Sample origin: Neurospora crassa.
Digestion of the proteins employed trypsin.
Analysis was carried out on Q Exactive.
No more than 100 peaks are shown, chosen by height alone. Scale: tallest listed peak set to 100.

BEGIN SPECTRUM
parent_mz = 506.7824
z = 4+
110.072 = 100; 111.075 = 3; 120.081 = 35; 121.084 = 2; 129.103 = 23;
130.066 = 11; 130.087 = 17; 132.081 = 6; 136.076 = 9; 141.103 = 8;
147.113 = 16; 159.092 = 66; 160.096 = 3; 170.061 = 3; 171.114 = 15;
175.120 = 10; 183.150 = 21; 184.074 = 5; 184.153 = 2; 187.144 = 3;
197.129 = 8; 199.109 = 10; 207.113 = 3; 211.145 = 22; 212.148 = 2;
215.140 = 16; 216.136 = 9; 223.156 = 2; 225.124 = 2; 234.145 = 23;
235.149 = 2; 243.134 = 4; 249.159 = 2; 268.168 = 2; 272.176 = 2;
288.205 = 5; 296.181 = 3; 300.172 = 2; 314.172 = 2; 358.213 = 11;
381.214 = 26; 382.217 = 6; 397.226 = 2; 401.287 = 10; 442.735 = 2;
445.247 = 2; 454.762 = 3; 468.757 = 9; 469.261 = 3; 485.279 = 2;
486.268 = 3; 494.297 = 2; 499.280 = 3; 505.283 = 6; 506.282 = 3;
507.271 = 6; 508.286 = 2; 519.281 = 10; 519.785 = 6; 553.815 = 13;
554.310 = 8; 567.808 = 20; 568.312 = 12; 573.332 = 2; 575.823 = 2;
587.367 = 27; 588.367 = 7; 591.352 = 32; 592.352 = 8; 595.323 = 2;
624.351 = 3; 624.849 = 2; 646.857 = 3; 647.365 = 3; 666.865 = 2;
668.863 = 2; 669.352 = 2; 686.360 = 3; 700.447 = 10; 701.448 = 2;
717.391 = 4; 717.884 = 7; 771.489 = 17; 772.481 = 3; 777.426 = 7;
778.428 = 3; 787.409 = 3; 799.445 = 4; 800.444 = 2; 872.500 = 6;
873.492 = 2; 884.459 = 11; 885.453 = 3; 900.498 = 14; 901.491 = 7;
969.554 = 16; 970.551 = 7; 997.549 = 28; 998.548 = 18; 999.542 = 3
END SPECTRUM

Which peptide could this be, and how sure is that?
PTLDRPFGIHLWPIFSK
Reliability: 0.99
Also possible: none in contention

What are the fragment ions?
* 110.07 = immonium H
* 111.08 = immonium H 13C
* 120.08 = immonium F
* 121.08 = immonium F 13C
* 129.10 = y1-H2O
* 130.09 = y1-NH3
* 147.11 = y1
* 159.09 = immonium W
* 160.10 = immonium W 13C
* 171.11 = a2
* 183.15 = int. PI-CO
* 184.15 = int. PI-CO 13C
* 187.14 = int. TL-CO
* 197.13 = int. TL-H2O
* 199.11 = b2
* 211.15 = int. PI
* 212.15 = int. PI 13C
* 215.14 = int. TL
* 216.14 = y2-H2O
* 234.15 = y2
* 235.15 = y2 13C
* 272.18 = int. LW-CO
* 296.18 = y5^2+
* 300.17 = int. LW
* 358.21 = int. PIF
* 381.21 = y3
* 382.22 = y3 13C
* 397.23 = int. LWP
* 442.74 = b8^2+
* 445.25 = int. PIFS
* 486.27 = int. TLDR
* 494.30 = y4
* 499.28 = b9^2+
* 567.81 = b10^2+
* 568.31 = b10^2+ 13C
* 591.35 = y5
* 592.35 = y5 13C
* 624.35 = b11^2+
* 624.85 = b11^2+ 13C
* 717.39 = b12^2+
* 777.43 = y6
* 778.43 = y6 13C
* 799.45 = y13^2+
* 872.50 = y7-H2O
* 873.49 = y7-NH3
* 884.46 = b8
* 969.55 = a9
* 970.55 = a9 13C
* 997.55 = b9
* 998.55 = b9 13C

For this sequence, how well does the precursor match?
The calculated m/z comes out at 506.7834, for an error of -1.9 ppm.

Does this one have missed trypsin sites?
There are none.

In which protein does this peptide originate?
Elongation of fatty acids protein (NCU06694, Q1K743), residues 16 to 32.